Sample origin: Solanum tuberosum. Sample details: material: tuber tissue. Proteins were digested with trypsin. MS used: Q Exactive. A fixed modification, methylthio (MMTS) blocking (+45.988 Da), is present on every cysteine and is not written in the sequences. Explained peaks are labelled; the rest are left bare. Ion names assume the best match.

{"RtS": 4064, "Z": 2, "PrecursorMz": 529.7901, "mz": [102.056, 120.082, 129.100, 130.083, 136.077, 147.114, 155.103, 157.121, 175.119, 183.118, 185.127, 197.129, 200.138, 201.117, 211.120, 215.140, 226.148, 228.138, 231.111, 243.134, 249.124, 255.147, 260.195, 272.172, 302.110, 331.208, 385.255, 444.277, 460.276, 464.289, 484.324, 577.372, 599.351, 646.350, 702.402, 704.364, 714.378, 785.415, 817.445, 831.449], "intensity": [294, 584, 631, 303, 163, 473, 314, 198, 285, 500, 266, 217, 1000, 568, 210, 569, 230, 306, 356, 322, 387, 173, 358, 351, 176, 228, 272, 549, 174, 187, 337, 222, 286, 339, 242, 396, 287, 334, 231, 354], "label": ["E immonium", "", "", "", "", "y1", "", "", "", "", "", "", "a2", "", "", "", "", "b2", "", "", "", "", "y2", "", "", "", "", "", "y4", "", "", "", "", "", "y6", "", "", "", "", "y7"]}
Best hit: NLELEAELK
Confidence in the match: 99%
Alternative assignments: none found
Formula: C46H79N11O17
Theoretical neutral mass: 1057.5655 Da
Share of listed intensity explained: 23%
Backbone bonds with an ion: 5 of 8
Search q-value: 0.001
Measured neutral mass: 1057.566 Da
Residues the ladder does not order: N1-L2, L4-E5, A6-E7